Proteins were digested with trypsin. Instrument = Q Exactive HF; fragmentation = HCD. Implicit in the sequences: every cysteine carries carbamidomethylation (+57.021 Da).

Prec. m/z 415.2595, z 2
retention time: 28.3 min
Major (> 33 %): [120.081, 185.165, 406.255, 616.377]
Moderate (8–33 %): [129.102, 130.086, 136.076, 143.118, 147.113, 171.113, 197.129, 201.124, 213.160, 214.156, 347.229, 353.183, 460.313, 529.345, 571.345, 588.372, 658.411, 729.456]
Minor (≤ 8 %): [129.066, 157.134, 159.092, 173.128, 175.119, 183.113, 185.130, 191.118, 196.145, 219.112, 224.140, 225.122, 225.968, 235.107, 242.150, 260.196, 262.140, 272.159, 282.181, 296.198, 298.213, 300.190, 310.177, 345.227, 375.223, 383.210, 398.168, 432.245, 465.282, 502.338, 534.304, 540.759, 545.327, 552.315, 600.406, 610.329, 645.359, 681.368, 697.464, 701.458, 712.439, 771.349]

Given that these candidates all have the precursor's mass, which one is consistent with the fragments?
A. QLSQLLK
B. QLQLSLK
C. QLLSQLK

B. Compare the matched b and y ions: 5 for A, 7 for B and 5 for C.

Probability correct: 0.99
Peak assignments: {"y1": 147.113, "y2": 260.196, "y3": 347.229, "y4": 460.313, "y5": 588.372, "y6": 701.458, "b2": 242.150, "y1-H2O": 129.102, "y1-NH3": 130.086, "y5-NH3": 571.345, "b2-H2O": 224.140, "b2-NH3": 225.122, "b3-NH3": 353.183, "b4-H2O": 465.282, "b5-H2O": 552.315, "a2": 214.156, "precursor-H2O++": 406.255}